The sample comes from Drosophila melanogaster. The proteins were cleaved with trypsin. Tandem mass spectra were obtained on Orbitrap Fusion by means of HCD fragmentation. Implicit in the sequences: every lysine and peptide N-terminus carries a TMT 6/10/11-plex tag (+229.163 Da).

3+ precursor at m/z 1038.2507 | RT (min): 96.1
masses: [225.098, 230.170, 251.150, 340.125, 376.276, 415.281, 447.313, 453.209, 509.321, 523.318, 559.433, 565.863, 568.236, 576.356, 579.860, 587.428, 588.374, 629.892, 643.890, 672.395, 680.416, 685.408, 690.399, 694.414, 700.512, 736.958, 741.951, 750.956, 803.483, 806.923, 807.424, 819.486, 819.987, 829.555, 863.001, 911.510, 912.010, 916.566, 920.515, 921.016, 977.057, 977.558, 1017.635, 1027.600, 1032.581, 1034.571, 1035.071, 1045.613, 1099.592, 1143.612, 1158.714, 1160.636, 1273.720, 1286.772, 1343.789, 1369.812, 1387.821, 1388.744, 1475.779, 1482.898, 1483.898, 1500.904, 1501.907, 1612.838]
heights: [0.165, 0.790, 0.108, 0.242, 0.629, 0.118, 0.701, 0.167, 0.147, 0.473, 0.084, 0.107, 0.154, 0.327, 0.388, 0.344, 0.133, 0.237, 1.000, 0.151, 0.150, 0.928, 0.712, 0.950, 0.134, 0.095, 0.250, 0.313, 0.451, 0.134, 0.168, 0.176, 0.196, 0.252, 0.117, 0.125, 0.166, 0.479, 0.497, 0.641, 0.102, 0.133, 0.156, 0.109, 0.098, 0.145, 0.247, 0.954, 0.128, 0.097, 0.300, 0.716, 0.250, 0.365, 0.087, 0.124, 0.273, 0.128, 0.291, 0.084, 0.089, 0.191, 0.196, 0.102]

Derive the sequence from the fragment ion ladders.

The 3+ precursor at m/z 1038.2507 corresponds to a neutral mass of 3111.730 Da.

y series, C-terminal end first, starting from the mass of water plus a proton (19.018):
y1 376.276: +357.258 = K(+229.16)
y2 447.313: +71.037 = A
y3 576.356: +129.043 = E
y4 690.399: +114.043 = N
y5 803.483: +113.084 = L/I
y6 916.566: +113.083 = L/I
y8 1160.636: +244.070 = a gap consistent with D + E, or M(+15.99) + P
y9 1273.720: +113.084 = L/I
y10 1388.744: +115.024 = D
y11 1475.779: +87.035 = S
y12 1612.838: +137.059 = H
How far from the last y ion to MH+? 1499.90 = a gap (residues unknown)

b series (read from the N-terminus; start 1.007, a proton):
b1 587.428: +586.421 = K(+229.16) with the terminal +229.16
b2 700.512: +113.084 = L/I
b3 829.555: +129.043 = E
b ion 1158.714: +329.159 = a gap (residues unknown)
b ion 1286.772: +128.058 = Q
b ion 1387.821: +101.049 = T
b ion 1500.904: +113.083 = L/I

These steps get as far as KLE[329.159]QTLHSDL[244.070]LLNEAK, leaving the gaps open. Any L could be I.

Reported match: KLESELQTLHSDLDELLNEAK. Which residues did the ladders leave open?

SEL weighs 329.159, for the gap of 329.159.
DE weighs 244.070, for the gap of 244.070.
Calculated mass 3111.727 Da; observed 3111.730 Da.

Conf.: high
Ion assignments:
225.098: internal-HS
230.170: tag ion
251.150: internal-LH
340.125: internal-HSD
376.276: y1
415.281: b3^2
447.313: y2
453.209: internal-LHSD
523.318: b5^2
559.433: a1
576.356: y3
579.860: b6^2
587.428: b1
643.890: b7^2
685.408: b8-18^2
690.399: y4
694.414: b8^2
700.512: b2
741.951: b9-18^2
750.956: b9^2
803.483: y5
806.923: y12^2
807.424: y12^2+i
819.486: b10^2
819.987: b10^2+i
829.555: b3
863.001: b11^2
911.510: b12-18^2
912.010: b12-17^2
916.566: y6
920.515: b12^2
921.016: b12^2+i
977.057: b13^2
977.558: b13^2+i
1032.581: precursor-17^3
1034.571: b14^2
1035.071: b14^2+i
1143.612: y8-17
1158.714: b6
1160.636: y8
1273.720: y9
1286.772: b7
1369.812: b8-18
1387.821: b8
1388.744: y10
1475.779: y11
1482.898: b9-18
1483.898: b9-18+i
1500.904: b9
1501.907: b9+i
1612.838: y12